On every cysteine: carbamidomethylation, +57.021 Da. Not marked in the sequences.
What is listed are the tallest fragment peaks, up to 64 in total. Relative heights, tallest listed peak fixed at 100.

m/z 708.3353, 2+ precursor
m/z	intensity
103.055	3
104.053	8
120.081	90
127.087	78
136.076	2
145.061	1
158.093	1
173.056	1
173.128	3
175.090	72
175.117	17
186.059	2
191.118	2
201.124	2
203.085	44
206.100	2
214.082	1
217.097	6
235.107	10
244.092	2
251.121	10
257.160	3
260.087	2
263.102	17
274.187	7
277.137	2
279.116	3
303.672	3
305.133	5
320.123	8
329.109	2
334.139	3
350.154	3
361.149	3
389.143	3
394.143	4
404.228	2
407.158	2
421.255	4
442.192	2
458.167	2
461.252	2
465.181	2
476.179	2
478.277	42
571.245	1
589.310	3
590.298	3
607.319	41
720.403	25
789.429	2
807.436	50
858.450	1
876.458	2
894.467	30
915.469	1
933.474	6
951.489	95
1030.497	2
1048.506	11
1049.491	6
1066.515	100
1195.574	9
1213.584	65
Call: AMFDGSSIEGFVR - very strong, 99%
Mods: none
Precursor error: +0.7 ppm
Bonds covered: 11 of 12
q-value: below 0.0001
Protein match: Glutamine synthetase (glnA, A0AAX1K149)
Observed mass: 1414.656 Da
Order not shown by the fragments: A1-M2
Assignments: 104.053 (imm(M)), 120.081 (imm(F)), 145.061 (GS internal), 158.093 (y1-NH3), 173.056 (DG internal), 173.128 (SI-CO internal), 175.090 (a2), 175.117 (y1), 201.124 (SI internal), 203.085 (b2), 235.107 (FD-CO internal), 251.121 (MF-CO internal), 257.160 (y2-NH3), 260.087 (DGS internal), 263.102 (FD internal), 274.187 (y2), 279.116 (MF internal), 320.123 (FDG internal), 334.139 (EGF internal), 350.154 (b3), 394.143 (MFD internal), 407.158 (FDGS internal), 421.255 (y3), 461.252 (y4-NH3), 465.181 (b4), 478.277 (y4), 589.310 (y5-H2O), 590.298 (y5-NH3), 607.319 (y5), 720.403 (y6), 789.429 (y7-H2O), 807.436 (y7), 876.458 (y8-H2O), 894.467 (y8), 933.474 (y9-H2O), 951.489 (y9), 1048.506 (y10-H2O), 1049.491 (y10-NH3), 1066.515 (y10), 1195.574 (y11-H2O), 1213.584 (y11)

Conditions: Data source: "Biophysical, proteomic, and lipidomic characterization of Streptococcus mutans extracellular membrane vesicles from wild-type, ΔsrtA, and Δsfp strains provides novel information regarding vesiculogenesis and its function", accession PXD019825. Sample: Streptococcus mutans serotype C. Recorded for this sample: material: cytoplasmic membrane; medium: Terleckyj defined medium; genotype: wild type. Proteolysis: trypsin. Instrument | Q Exactive HF.